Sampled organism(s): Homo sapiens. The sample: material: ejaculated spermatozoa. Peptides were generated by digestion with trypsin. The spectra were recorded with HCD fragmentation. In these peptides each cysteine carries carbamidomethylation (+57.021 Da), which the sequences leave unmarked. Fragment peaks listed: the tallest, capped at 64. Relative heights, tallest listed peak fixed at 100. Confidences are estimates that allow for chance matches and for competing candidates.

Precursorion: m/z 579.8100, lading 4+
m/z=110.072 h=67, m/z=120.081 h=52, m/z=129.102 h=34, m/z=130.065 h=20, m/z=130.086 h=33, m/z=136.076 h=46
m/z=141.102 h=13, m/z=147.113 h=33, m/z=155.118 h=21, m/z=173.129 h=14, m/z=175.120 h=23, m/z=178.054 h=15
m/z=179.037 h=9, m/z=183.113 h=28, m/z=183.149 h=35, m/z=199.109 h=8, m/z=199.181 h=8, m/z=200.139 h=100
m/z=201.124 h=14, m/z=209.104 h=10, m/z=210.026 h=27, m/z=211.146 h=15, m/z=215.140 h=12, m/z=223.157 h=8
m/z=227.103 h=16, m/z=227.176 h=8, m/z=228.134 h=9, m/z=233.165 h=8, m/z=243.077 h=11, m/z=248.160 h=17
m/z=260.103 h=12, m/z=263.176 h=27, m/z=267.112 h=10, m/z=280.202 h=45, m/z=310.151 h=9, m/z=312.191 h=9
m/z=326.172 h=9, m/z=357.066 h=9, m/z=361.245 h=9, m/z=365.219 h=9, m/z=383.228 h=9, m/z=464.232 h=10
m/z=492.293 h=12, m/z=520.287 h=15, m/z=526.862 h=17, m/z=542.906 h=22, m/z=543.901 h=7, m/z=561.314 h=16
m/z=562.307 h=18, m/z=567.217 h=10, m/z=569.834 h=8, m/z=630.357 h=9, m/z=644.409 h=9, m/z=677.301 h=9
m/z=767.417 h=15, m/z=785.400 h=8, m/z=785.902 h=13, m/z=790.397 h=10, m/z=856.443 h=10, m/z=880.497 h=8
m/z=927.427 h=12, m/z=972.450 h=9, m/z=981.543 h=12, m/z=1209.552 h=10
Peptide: NLPITAHPEVFGLHENADITK
ID confidence: strong, 90%
Modified residues: none | Share of listed intensity explained: 39% | Bond coverage: 7 of 20 | Order not shown by the fragments: N1-L2, P3-H7, P8-L13, E15-D18
Fragment ions:
- Imm-H, 110.072
- Imm-F, 120.081
- y1-H2O, 129.102
- y1-NH3, 130.086
- y1, 147.113
- a2, 200.139
- b2, 228.134
- y2, 248.160
- TAH internal, 310.151
- PIT internal, 312.191
- PEV internal, 326.172
- y3, 361.245
- PITA internal, 383.228
- y8 2+, 464.232
- PITAH internal, 520.287
- y14 2+, 785.400
- y14 2+ isotope, 785.902
- y7, 790.397